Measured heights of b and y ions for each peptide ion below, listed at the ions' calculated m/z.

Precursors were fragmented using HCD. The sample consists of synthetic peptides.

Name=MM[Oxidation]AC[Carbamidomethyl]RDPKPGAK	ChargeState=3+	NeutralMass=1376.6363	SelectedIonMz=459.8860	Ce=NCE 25
MZ,Int.,label
147.113,6,y1
279.083,2,b2
299.190,100,y6++
372.224,21,y4
391.143,6,b6++
500.319,1,y5
550.287,11,y10++
597.372,9,y6
616.273,3,b11++
623.805,6,y11++
781.279,47,b6

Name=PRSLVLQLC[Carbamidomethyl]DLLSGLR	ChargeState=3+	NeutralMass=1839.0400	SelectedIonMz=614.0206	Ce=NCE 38
MZ,Int.,label
175.119,34,y1
254.161,8,b2
288.203,5,y2
333.719,7,b6++
345.224,16,y3
397.748,19,b7++
432.257,75,y4
454.277,25,b4
467.245,7,y8++
545.341,69,y5
553.346,100,b5
591.819,5,b10++
658.425,67,y6
666.430,72,b6
773.452,77,y7
794.488,95,b7
907.572,22,b8
933.482,94,y8
1046.566,47,y9
1182.630,15,b10

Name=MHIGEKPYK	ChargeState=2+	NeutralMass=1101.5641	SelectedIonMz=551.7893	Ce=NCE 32
MZ,Int.,label
147.113,7,y1
269.107,100,b2
310.176,4,y2
382.191,25,b3
397.205,1,b7++
407.229,33,y3
417.740,1,y7++
439.212,1,b4
478.737,2,b8++
486.269,38,y8++
535.324,10,y4
568.255,4,b5
664.366,2,y5
696.350,3,b6
721.388,36,y6
793.403,1,b7
834.472,48,y7
956.466,3,b8
971.531,5,y8

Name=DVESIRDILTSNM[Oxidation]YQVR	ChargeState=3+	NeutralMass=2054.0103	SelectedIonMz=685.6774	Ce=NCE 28
MZ,Int.,label
175.119,32,y1
215.103,74,b2
274.187,22,y2
344.145,15,b3
356.676,12,y5++
402.246,29,y3
408.198,12,b7++
413.697,17,y6++
431.177,5,b4
457.213,22,y7++
464.740,12,b8++
507.737,27,y8++
521.282,10,b9++
564.279,6,y9++
565.309,60,y4
571.806,19,b10++
700.362,8,b6
712.345,35,y5
745.861,13,b13++
756.385,12,y12++
812.927,7,y13++
815.389,39,b7
826.388,42,y6
827.393,18,b14++
856.443,40,y14++
891.422,5,b15++
913.420,64,y7
920.965,100,y15++
928.473,78,b8
1014.467,53,y8
1041.557,59,b9
1127.551,10,y9
1142.605,19,b10
1229.637,9,b11